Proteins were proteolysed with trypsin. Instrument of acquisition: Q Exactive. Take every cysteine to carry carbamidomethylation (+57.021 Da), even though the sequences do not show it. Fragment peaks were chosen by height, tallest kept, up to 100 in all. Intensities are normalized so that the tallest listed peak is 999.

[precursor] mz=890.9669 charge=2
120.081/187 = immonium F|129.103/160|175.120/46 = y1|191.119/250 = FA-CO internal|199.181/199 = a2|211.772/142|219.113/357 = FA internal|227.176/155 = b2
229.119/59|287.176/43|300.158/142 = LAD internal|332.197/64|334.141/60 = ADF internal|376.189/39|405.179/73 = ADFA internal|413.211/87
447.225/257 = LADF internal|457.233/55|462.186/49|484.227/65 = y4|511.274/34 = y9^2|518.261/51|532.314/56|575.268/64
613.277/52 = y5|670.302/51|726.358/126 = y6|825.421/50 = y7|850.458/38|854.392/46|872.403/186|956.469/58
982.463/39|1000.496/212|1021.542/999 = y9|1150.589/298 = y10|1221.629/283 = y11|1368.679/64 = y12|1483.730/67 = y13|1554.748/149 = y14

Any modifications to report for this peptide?
No.

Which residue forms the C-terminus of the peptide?
The residue is arginine (R).

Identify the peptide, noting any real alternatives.
* ILADFAEPVVLEHGDR - 0.99

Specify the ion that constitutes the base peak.
m/z 1021.542 represents y9, namely the last 9 residues (PVVLEHGDR), charge 1+.

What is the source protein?
Urease accessory protein UreE (ureE, P0C144), residues 44 to 59.

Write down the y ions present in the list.
y1, y4, y5, y6, y7, y9, y10, y11, y12, y13 and y14.